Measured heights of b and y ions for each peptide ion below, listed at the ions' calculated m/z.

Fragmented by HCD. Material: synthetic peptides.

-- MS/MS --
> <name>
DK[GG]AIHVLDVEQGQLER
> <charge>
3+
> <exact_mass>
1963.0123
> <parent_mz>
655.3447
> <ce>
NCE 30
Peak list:
175.12 ... 41 (y1)
304.16 ... 13 (y2)
340.18 ... 28 (b5^2+)
358.17 ... 9 (b2)
389.71 ... 19 (b6^2+)
417.25 ... 26 (y3)
429.21 ... 8 (b3)
446.26 ... 17 (b7^2+)
503.77 ... 62 (b8^2+)
545.30 ... 23 (y4)
553.30 ... 20 (b9^2+)
602.33 ... 100 (y5)
617.82 ... 18 (b10^2+)
679.35 ... 26 (b5)
711.87 ... 19 (y12^2+)
730.38 ... 99 (y6)
778.42 ... 23 (b6)
803.93 ... 21 (y14^2+)
859.43 ... 74 (y7)
891.50 ... 32 (b7)
958.50 ... 19 (y8)
1006.53 ... 41 (b8)
1073.52 ... 30 (y9)
1105.60 ... 16 (b9)
1186.61 ... 24 (y10)
1234.64 ... 19 (b10)

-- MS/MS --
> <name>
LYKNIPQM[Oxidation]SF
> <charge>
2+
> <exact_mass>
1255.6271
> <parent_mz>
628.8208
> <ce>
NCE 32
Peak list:
166.09 ... 40 (y1)
253.12 ... 26 (y2)
277.15 ... 11 (b2)
400.15 ... 26 (y3)
405.25 ... 8 (b3)
429.25 ... 6 (b7^2+)
502.77 ... 3 (b8^2+)
519.29 ... 50 (b4)
528.21 ... 5 (y4)
625.27 ... 100 (y5)
632.38 ... 47 (b5)
729.43 ... 4 (b6)
738.35 ... 4 (y6)
857.49 ... 8 (b7)
980.49 ... 16 (y8)
1143.55 ... 4 (y9)

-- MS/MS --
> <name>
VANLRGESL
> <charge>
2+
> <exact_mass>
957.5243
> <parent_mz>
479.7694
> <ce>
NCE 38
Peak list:
132.10 ... 17 (y1)
171.11 ... 28 (b2)
219.13 ... 16 (y2)
285.16 ... 7 (b3)
554.34 ... 5 (b5)
561.30 ... 19 (y5)
611.36 ... 2 (b6)
674.38 ... 22 (y6)
740.40 ... 14 (b7)
788.43 ... 100 (y7)
827.44 ... 6 (b8)
859.46 ... 98 (y8)